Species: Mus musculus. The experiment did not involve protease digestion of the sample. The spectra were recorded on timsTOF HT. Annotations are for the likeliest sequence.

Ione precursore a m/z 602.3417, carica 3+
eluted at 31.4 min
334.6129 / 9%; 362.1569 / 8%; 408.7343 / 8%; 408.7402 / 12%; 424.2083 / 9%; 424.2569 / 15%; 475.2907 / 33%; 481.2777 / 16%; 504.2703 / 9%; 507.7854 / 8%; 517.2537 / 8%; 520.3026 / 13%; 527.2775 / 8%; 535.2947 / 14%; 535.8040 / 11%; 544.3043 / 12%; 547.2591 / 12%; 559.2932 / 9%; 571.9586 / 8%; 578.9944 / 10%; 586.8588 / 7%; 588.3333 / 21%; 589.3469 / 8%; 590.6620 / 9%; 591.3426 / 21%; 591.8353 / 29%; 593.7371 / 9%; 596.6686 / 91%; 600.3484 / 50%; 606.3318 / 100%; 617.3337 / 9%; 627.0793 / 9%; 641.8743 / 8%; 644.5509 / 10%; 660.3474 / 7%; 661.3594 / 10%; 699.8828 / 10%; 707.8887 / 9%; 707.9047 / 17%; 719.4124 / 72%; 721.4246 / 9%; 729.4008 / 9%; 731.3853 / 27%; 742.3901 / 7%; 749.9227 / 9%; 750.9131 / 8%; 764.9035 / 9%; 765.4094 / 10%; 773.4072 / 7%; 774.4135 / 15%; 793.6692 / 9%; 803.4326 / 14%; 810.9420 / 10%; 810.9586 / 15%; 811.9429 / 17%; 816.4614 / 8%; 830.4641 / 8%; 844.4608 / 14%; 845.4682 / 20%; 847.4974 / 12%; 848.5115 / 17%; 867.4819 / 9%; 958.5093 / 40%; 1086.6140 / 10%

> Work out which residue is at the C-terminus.
Lysine, written K.

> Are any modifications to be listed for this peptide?
No modifications to list.

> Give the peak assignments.
475.2907 = y4, 606.3318 = y5, 719.4124 = y6, 847.4974 = y7, 424.2569 = y7++, 481.2777 = y8++, 810.9420 = y13++, 867.4819 = y14++, 617.3337 = b5, 731.3853 = b6, 844.4608 = b7, 958.5093 = b8, 1086.6140 = b9, 600.3484 = b10++, 773.4072 = b13++, 830.4641 = y7-NH3, 535.2947 = b9-NH3++, 591.3426 = b10-H2O++, 591.8353 = b10-NH3++, 707.8887 = b12-NH3++, 764.9035 = b13-NH3++, 589.3469 = a5, 596.6686 = precursor-NH3+++, 547.2591 = internal-FREN, 765.4094 = b13-NH3++ iso1

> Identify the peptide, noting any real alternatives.
ALFRENLNKLMTNLK
Certainty: 99%
Lower-ranked matches: none found

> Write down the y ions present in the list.
y4, y5, y6, y7, y8, y13 and y14.